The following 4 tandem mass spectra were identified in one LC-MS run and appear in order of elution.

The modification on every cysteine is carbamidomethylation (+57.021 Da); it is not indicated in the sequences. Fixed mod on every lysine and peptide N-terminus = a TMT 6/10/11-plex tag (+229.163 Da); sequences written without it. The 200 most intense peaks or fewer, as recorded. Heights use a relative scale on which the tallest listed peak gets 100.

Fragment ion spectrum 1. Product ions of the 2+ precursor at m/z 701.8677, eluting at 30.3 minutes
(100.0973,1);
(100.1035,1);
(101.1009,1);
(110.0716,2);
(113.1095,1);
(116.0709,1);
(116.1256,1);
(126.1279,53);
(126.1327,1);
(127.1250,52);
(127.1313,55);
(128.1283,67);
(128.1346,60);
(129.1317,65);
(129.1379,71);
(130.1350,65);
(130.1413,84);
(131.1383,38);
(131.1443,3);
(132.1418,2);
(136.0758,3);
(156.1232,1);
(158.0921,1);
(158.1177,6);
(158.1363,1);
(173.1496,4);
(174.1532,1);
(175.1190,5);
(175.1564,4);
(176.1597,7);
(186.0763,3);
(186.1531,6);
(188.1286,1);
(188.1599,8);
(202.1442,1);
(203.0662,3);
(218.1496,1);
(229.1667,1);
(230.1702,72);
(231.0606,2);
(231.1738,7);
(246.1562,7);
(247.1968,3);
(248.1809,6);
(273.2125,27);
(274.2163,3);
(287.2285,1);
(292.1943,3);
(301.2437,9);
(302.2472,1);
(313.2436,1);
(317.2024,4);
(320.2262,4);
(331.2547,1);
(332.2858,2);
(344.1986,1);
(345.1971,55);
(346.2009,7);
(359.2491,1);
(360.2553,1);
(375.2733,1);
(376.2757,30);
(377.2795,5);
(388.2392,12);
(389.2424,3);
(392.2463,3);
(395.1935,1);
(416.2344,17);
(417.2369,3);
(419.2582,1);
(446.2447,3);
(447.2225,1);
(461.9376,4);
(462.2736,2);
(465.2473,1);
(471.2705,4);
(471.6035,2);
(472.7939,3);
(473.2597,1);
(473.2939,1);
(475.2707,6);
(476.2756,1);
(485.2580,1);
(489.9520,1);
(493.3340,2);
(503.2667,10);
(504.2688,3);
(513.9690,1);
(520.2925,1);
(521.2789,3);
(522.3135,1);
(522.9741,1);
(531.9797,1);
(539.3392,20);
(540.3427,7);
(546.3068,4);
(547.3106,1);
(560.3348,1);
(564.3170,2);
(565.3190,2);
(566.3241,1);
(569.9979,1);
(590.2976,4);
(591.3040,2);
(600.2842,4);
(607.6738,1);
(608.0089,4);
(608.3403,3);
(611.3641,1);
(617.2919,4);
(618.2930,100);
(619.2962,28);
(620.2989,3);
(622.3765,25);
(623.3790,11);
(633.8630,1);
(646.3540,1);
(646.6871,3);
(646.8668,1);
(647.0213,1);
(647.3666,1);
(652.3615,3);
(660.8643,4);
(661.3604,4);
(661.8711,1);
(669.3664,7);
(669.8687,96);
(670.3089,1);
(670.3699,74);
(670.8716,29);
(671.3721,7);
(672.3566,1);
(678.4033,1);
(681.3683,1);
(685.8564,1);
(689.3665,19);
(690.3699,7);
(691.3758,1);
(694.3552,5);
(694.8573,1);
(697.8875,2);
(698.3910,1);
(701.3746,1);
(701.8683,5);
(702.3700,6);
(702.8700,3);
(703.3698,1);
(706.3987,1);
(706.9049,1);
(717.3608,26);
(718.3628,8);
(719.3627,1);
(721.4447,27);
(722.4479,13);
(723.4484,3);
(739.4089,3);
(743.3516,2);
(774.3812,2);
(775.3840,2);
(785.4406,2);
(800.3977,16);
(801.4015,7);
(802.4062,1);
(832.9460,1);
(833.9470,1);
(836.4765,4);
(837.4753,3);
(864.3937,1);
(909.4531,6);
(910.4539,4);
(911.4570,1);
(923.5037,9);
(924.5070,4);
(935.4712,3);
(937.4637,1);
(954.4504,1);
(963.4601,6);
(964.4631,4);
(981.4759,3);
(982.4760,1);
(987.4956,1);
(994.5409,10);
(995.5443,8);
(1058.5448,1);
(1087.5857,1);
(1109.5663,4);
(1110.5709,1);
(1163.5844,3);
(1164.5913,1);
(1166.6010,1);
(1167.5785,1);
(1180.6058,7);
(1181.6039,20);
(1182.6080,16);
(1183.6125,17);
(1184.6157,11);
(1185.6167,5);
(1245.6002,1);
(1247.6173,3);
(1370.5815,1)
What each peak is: 376.2757 y1 +K | 539.3392 y2 +Y | 785.4406 y4 +VM(+15.99) | 987.4956 y6 +SD | 1058.5448 y7 +A | 345.1971 b1 +N(+0.98) | 416.2344 b2 +A | 503.2667 b3 +S | 618.2930 b4 +D | 717.3608 b5 +V | 864.3937 b6 +M(+15.99) | 359.2491 y1-NH3 | 522.3135 y2-NH3 | 622.3765 y3-CH4SO | 721.4447 y4-CH4SO | 836.4765 y5-CH4SO | 923.5037 y6-CH4SO | 994.5409 y7-CH4SO | 485.2580 b3-H2O | 600.2842 b4-H2O | 800.3977 b6-CH4SO | 963.4601 b7-CH4SO | 317.2024 a1 | 388.2392 a2 | 475.2707 a3 | 590.2976 a4 | 689.3665 a5 | 669.8687 p-CH4SO^2 | 701.8683 p^2 | 136.0758 immonium Y | 230.1702 intact tag | 126.1279 reporter ion | 126.1327 reporter ion | 127.1250 reporter ion | 127.1313 reporter ion | 128.1283 reporter ion | 128.1346 reporter ion | 129.1317 reporter ion | 129.1379 reporter ion | 130.1350 reporter ion | 130.1413 reporter ion | 131.1383 reporter ion | 131.1443 reporter ion | 132.1418 reporter ion iso1 | 231.1738 intact tag iso1 | 346.2009 b1 iso1 | 377.2795 y1 iso1 | 389.2424 a2 iso1 | 417.2369 b2 iso1 | 476.2756 a3 iso1 | 504.2688 b3 iso1 | 540.3427 y2 iso1 | 591.3040 a4 iso1 | 619.2962 b4 iso1 | 620.2989 b4 iso2 | 623.3790 y3-CH4SO iso1 | 670.3699 p-CH4SO^2 iso1 | 670.8716 p-CH4SO^2 iso2 | 671.3721 p-CH4SO^2 iso3 | 690.3699 a5 iso1 | 691.3758 a5 iso2 | 702.3700 p^2 iso1 | 702.8700 p^2 iso2 | 703.3698 p^2 iso3 | 718.3628 b5 iso1 | 719.3627 b5 iso2 | 722.4479 y4-CH4SO iso1 | 723.4484 y4-CH4SO iso2 | 801.4015 b6-CH4SO iso1 | 802.4062 b6-CH4SO iso2 | 837.4753 y5-CH4SO iso1 | 924.5070 y6-CH4SO iso1 | 964.4631 b7-CH4SO iso1 | 995.5443 y7-CH4SO iso1
Rank 1: N(+0.98)ASDVM(+15.99)YK
Conf.: 0.99
Mods: deamidation on N1 and oxidation on M6
Calculated mass: 1401.7216 Da
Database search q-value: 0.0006
Organism: Mus musculus

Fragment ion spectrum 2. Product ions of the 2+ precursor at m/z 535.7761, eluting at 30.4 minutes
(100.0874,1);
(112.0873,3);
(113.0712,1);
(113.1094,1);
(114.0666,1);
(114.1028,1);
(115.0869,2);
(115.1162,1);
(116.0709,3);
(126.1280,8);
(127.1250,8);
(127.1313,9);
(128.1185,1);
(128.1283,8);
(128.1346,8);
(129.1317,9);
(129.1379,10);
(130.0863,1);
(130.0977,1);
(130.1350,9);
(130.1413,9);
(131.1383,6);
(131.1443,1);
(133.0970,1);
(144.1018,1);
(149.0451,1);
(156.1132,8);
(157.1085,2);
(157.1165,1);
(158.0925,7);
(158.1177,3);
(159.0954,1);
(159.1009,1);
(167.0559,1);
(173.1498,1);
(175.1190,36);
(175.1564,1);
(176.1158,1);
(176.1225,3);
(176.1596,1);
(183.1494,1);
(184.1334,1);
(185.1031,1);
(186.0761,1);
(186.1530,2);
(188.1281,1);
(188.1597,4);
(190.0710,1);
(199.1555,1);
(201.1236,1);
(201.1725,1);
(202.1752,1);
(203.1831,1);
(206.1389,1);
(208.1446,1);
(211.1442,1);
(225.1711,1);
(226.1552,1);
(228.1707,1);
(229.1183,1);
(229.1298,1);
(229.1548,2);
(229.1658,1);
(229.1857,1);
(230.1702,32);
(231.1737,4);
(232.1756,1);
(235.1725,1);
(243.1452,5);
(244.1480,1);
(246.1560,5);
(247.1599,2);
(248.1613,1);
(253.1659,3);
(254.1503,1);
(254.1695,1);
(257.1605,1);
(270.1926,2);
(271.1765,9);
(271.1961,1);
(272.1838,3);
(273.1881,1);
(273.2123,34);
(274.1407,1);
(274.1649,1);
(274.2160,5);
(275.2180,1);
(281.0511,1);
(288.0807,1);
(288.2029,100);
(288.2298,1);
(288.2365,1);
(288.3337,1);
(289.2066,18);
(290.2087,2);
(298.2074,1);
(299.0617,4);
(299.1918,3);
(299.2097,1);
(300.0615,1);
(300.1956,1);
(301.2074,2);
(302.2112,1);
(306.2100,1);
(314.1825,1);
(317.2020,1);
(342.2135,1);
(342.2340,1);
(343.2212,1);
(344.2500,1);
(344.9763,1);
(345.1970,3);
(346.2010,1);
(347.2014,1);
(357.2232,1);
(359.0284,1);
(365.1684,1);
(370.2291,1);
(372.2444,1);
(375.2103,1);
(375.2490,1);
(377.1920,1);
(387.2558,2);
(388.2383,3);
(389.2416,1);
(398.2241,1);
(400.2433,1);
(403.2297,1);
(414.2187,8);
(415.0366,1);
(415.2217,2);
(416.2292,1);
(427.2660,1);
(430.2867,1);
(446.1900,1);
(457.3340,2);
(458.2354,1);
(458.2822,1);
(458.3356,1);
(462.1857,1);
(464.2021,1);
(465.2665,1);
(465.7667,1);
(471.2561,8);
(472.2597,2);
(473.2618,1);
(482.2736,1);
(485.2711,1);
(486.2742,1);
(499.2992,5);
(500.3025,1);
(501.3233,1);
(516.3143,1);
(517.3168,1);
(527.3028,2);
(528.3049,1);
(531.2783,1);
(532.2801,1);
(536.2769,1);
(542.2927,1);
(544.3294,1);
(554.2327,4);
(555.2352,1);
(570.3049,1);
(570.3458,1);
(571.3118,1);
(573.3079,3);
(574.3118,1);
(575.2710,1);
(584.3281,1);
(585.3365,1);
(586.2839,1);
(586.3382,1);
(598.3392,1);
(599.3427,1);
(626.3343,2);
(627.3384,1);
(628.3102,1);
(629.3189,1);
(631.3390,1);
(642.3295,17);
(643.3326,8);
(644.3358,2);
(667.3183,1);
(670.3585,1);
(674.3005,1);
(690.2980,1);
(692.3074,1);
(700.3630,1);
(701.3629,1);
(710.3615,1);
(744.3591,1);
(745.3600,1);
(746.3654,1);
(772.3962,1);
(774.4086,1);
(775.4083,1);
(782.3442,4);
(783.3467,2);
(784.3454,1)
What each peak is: 175.1190 y1 +R | 288.2029 y2 +I | 301.2074 b1 +A | 388.2383 b2 +S | 782.3442 b5 +M(+15.99)CS | 157.1085 y1-H2O | 158.0925 y1-NH3 | 270.1926 y2-H2O | 271.1765 y2-NH3 | 357.2232 y3-H2O | 370.2291 b2-H2O | 273.2123 a1 | 201.1236 SI internal | 112.0873 immonium R-NH3 | 230.1702 intact tag | 126.1280 reporter ion | 127.1250 reporter ion | 127.1313 reporter ion | 128.1283 reporter ion | 128.1346 reporter ion | 129.1317 reporter ion | 129.1379 reporter ion | 130.1350 reporter ion | 130.1413 reporter ion | 131.1383 reporter ion | 131.1443 reporter ion | 159.0954 y1-NH3 iso1 | 176.1225 y1 iso1 | 231.1737 intact tag iso1 | 232.1756 intact tag iso2 | 271.1961 y2-H2O iso1 | 274.2160 a1 iso1 | 275.2180 a1 iso2 | 302.2112 b1 iso1 | 389.2416 b2 iso1 | 783.3467 b5 iso1 | 784.3454 b5 iso2
Rank 1: ASM(+15.99)CSIR at M+1
Conf.: 0.90
Mods: oxidation on M3
Calculated mass: 1068.5259 Da
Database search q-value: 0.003
Organism: Mus musculus

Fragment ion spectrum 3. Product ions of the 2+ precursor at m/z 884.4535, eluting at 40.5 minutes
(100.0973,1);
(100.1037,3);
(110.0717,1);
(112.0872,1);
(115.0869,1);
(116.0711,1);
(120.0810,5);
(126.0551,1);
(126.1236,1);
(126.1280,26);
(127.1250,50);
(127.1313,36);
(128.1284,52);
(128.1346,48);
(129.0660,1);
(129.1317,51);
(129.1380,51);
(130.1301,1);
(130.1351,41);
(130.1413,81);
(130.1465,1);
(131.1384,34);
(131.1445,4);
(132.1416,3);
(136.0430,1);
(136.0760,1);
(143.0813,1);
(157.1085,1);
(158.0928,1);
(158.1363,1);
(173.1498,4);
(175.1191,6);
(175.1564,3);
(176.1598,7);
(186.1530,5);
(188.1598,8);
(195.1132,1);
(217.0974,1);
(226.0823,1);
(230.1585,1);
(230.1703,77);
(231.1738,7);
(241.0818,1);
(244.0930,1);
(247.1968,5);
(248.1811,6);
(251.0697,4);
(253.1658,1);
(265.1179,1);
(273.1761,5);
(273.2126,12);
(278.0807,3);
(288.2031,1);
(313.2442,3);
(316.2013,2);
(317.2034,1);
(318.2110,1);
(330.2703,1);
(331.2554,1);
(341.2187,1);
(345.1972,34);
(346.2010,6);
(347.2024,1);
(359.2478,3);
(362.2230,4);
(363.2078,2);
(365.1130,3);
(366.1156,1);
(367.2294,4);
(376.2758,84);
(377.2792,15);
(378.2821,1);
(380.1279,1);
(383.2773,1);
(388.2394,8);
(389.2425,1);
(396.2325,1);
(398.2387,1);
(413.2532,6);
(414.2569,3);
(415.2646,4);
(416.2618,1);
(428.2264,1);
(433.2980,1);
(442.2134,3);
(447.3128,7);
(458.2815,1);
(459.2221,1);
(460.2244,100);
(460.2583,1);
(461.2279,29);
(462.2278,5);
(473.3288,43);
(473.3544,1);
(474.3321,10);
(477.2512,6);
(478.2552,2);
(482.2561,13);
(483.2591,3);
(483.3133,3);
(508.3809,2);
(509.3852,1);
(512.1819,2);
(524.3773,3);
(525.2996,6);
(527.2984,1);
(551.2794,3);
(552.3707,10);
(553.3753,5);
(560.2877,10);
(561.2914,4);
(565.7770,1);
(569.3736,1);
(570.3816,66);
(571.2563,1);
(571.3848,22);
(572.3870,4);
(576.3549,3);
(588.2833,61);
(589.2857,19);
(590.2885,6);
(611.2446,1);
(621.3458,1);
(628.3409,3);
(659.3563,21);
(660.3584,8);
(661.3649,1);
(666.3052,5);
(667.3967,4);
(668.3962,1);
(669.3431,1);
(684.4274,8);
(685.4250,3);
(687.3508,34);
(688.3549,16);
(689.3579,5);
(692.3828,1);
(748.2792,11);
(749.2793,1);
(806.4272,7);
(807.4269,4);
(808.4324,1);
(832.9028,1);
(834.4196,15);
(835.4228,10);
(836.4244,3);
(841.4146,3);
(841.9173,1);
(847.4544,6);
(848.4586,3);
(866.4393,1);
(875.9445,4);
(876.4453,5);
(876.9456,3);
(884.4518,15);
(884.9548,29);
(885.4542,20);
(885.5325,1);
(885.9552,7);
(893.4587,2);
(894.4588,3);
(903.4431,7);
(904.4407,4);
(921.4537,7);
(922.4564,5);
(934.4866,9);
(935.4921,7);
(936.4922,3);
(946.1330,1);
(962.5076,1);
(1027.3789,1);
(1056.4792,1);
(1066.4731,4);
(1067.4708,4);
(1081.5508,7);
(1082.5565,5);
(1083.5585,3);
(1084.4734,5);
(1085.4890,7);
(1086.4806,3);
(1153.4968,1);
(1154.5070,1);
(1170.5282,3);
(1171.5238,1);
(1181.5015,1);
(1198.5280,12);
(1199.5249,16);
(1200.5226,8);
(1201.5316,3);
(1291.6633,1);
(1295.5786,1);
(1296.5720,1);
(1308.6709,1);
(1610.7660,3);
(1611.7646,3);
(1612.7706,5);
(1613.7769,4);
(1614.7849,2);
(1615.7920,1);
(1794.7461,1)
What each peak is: 376.2758 y1 +K | 473.3288 y2 +P | 570.3816 y3 +P | 684.4274 y4 +N | 847.4544 y5 +M(+31.99) | 934.4866 y6 +S | 1081.5508 y7 +F | 1308.6709 y9 +QV | 345.1972 b1 +D | 460.2244 b2 +D | 588.2833 b3 +Q | 687.3508 b4 +V | 834.4196 b5 +F | 921.4537 b6 +S | 1084.4734 b7 +M(+31.99) | 1198.5280 b8 +N | 1295.5786 b9 +P | 359.2478 y1-NH3 | 552.3707 y3-H2O | 667.3967 y4-NH3 | 1291.6633 y9-NH3 | 442.2134 b2-H2O | 571.2563 b3-NH3 | 669.3431 b4-H2O | 903.4431 b6-H2O | 1066.4731 b7-H2O | 1181.5015 b8-NH3 | 560.2877 a3 | 659.3563 a4 | 806.4272 a5 | 893.4587 a6 | 1170.5282 a8 | 875.9445 p-NH3^2 | 884.4518 p^2 | 195.1132 PP internal | 244.0930 DQ internal | 251.0697 SM(+31.99) internal | 278.0807 M(+31.99)N internal | 365.1130 SM(+31.99)N internal | 512.1819 FSM(+31.99)N internal | 120.0810 immonium F | 230.1703 intact tag | 126.1236 reporter ion | 126.1280 reporter ion | 127.1250 reporter ion | 127.1313 reporter ion | 128.1284 reporter ion | 128.1346 reporter ion | 129.1317 reporter ion | 129.1380 reporter ion | 130.1301 reporter ion | 130.1351 reporter ion | 130.1413 reporter ion | 130.1465 reporter ion | 131.1384 reporter ion | 131.1445 reporter ion | 132.1416 reporter ion iso1 | 231.1738 intact tag iso1 | 346.2010 b1 iso1 | 347.2024 b1 iso2 | 366.1156 SM(+31.99)N internal iso1 | 377.2792 y1 iso1 | 378.2821 y1 iso2 | 461.2279 b2 iso1 | 462.2278 b2 iso2 | 474.3321 y2 iso1 | 553.3753 y3-H2O iso1 | 561.2914 a3 iso1 | 571.3848 y3 iso1 | 572.3870 y3 iso2 | 589.2857 b3 iso1 | 590.2885 b3 iso2 | 660.3584 a4 iso1 | 661.3649 a4 iso2 | 668.3962 y4-NH3 iso1 | 685.4250 y4 iso1 | 688.3549 b4 iso1 | 689.3579 b4 iso2 | 807.4269 a5 iso1 | 808.4324 a5 iso2 | 835.4228 b5 iso1 | 836.4244 b5 iso2 | 848.4586 y5 iso1 | 876.4453 p-NH3^2 iso1 | 876.9456 p-NH3^2 iso2 | 884.9548 p^2 iso1 | 885.4542 p^2 iso2 | 885.9552 p^2 iso3 | 904.4407 b6-H2O iso1 | 922.4564 b6 iso1 | 935.4921 y6 iso1 | 936.4922 y6 iso2 | 1067.4708 b7-H2O iso1 | 1082.5565 y7 iso1 | 1083.5585 y7 iso2 | 1171.5238 a8 iso1 | 1199.5249 b8 iso1 | 1200.5226 b8 iso2 | 1201.5316 b8 iso3 | 1296.5720 b9 iso1
Rank 1: DDQVFSM(+31.99)NPPK
Conf.: 0.90
Mods: dioxidation on M7
Calculated mass: 1766.8915 Da
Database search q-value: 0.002
Organism: Mus musculus

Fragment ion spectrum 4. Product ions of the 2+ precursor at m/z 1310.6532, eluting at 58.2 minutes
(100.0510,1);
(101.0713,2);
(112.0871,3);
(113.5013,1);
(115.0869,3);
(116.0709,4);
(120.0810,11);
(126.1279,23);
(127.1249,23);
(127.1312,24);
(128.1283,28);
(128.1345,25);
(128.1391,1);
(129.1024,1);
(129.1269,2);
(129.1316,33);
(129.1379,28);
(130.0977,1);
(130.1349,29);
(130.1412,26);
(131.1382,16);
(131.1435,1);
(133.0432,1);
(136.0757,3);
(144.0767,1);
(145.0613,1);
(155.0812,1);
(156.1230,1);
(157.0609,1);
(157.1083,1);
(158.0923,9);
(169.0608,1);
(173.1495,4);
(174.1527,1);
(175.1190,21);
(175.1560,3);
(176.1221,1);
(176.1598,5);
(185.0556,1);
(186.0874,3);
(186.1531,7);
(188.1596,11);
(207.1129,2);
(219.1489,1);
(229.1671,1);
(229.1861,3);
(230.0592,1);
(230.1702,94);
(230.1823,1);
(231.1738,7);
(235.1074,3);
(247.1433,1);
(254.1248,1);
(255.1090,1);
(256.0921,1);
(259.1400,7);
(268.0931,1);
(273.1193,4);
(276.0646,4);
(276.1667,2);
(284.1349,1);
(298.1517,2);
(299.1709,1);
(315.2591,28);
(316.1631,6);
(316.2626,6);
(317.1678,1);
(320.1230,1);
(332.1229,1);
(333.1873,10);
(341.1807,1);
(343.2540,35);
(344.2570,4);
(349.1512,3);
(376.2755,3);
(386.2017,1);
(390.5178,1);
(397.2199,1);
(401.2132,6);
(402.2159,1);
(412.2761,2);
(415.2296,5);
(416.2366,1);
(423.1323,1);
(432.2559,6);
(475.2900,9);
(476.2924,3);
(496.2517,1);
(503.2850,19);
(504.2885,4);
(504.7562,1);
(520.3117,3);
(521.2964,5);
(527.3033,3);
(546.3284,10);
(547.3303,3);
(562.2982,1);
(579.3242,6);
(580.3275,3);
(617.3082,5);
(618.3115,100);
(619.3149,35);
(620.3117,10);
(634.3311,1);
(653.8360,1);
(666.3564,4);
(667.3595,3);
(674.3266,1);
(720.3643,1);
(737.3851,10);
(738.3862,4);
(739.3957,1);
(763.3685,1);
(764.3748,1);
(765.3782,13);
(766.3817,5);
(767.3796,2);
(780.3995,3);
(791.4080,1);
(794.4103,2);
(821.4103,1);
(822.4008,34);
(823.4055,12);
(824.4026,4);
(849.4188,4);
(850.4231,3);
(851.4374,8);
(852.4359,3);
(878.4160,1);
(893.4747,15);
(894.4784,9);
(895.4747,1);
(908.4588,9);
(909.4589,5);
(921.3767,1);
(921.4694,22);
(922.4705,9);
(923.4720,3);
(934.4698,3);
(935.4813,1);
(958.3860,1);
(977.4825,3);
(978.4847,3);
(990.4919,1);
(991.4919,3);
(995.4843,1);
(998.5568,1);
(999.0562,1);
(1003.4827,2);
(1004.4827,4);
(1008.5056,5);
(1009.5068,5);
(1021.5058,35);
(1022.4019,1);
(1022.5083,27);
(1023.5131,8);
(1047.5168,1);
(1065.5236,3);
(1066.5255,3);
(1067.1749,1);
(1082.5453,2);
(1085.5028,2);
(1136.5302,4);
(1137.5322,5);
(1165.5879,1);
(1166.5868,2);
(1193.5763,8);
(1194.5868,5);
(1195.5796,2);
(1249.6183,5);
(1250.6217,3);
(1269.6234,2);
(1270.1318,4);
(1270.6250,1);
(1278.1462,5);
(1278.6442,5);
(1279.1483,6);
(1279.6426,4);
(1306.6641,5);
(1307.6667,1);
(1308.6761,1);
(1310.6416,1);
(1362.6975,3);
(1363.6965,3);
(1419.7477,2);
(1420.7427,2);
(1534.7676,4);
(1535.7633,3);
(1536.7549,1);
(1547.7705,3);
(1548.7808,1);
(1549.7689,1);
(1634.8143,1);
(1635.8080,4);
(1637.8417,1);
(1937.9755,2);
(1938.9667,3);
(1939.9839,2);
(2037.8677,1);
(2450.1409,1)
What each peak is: 175.1190 y1 +R | 276.1667 y2 +T | 333.1873 y3 +G | 432.2559 y4 +V | 579.3242 y5 +F | 666.3564 y6 +S | 780.3995 y7 +N | 851.4374 y8 +A | 1085.5028 y10 +SM(+15.99) | 343.2540 b1 +L | 503.2850 b2 +C | 618.3115 b3 +D | 765.3782 b4 +F | 822.4008 b5 +G | 921.4694 b6 +V | 1008.5056 b7 +S | 1065.5236 b8 +G | 1193.5763 b9 +Q | 1306.6641 b10 +L | 1419.7477 b11 +I | 1534.7676 b12 +D | 157.1083 y1-H2O | 158.0923 y1-NH3 | 259.1400 y2-NH3 | 316.1631 y3-NH3 | 415.2296 y4-NH3 | 562.2982 y5-NH3 | 763.3685 y7-NH3 | 934.4698 y9-CH4SO | 1021.5058 y10-CH4SO | 1136.5302 y11-CH4SO | 1249.6183 y12-CH4SO | 1362.6975 y13-CH4SO | 1547.7705 y15-CH4SO | 1634.8143 y16-CH4SO | 1937.9755 y19-CH4SO | 990.4919 b7-H2O | 1047.5168 b8-H2O | 315.2591 a1 | 475.2900 a2 | 737.3851 a4 | 794.4103 a5 | 893.4747 a6 | 1165.5879 a9 | 1278.1462 p-CH4SO^2 | 145.0613 SG internal | 186.0874 GQ internal | 207.1129 SF-CO internal | 219.1489 FV-CO internal | 235.1074 SF internal | 247.1433 FV internal | 255.1090 SGQ-H2O internal | 273.1193 SGQ internal | 276.0646 CD internal | 299.1709 GQL internal | 320.1230 DFG internal | 349.1512 NSF internal | 386.2017 SGQL internal | 423.1323 CDF internal | 101.0713 immonium Q | 112.0871 immonium R-NH3 | 120.0810 immonium F | 133.0432 immonium C(cam) | 230.1702 intact tag | 126.1279 reporter ion | 127.1249 reporter ion | 127.1312 reporter ion | 128.1283 reporter ion | 128.1345 reporter ion | 128.1391 reporter ion | 129.1269 reporter ion | 129.1316 reporter ion | 129.1379 reporter ion | 130.1349 reporter ion | 130.1412 reporter ion | 131.1382 reporter ion | 131.1435 reporter ion | 176.1221 y1 iso1 | 231.1738 intact tag iso1 | 316.2626 a1 iso1 | 317.1678 y3-NH3 iso1 | 344.2570 b1 iso1 | 416.2366 y4-NH3 iso1 | 476.2924 a2 iso1 | 504.2885 b2 iso1 | 580.3275 y5 iso1 | 619.3149 b3 iso1 | 667.3595 y6 iso1 | 738.3862 a4 iso1 | 739.3957 a4 iso2 | 764.3748 y7-NH3 iso1 | 766.3817 b4 iso1 | 767.3796 b4 iso2 | 823.4055 b5 iso1 | 824.4026 b5 iso2 | 852.4359 y8 iso1 | 894.4784 a6 iso1 | 895.4747 a6 iso2 | 922.4705 b6 iso1 | 923.4720 b6 iso2 | 935.4813 y9-CH4SO iso1 | 991.4919 b7-H2O iso1 | 1009.5068 b7 iso1 | 1022.5083 y10-CH4SO iso1 | 1023.5131 y10-CH4SO iso2 | 1066.5255 b8 iso1 | 1137.5322 y11-CH4SO iso1 | 1166.5868 a9 iso1 | 1194.5868 b9 iso1 | 1195.5796 b9 iso2 | 1250.6217 y12-CH4SO iso1 | 1278.6442 p-CH4SO^2 iso1 | 1279.1483 p-CH4SO^2 iso2 | 1279.6426 p-CH4SO^2 iso3 | 1307.6667 b10 iso1 | 1308.6761 b10 iso2 | 1363.6965 y13-CH4SO iso1 | 1420.7427 b11 iso1 | 1535.7633 b12 iso1 | 1536.7549 b12 iso2 | 1548.7808 y15-CH4SO iso1 | 1635.8080 y16-CH4SO iso1 | 1938.9667 y19-CH4SO iso1 | 1939.9839 y19-CH4SO iso2
Rank 1: LCDFGVSGQLIDSM(+15.99)ANSFVGTR at M+1
Conf.: 0.90
Mods: oxidation on M14
Calculated mass: 2618.2672 Da
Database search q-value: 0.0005

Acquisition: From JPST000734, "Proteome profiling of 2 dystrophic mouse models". The specimen is from Mus musculus. Conditions of this sample: strain: C57BL/6 background; material: tibialis anterior muscle; health: mixed: healthy and Duchenne muscular dystrophy models; time: 16 weeks of age; multiplexed genotypes: wild type, mdx, mdx52 (3 mice each); fraction: IEF fraction 21. The sample was digested using trypsin. Instrument used: Q Exactive. Fragmentation used: HCD.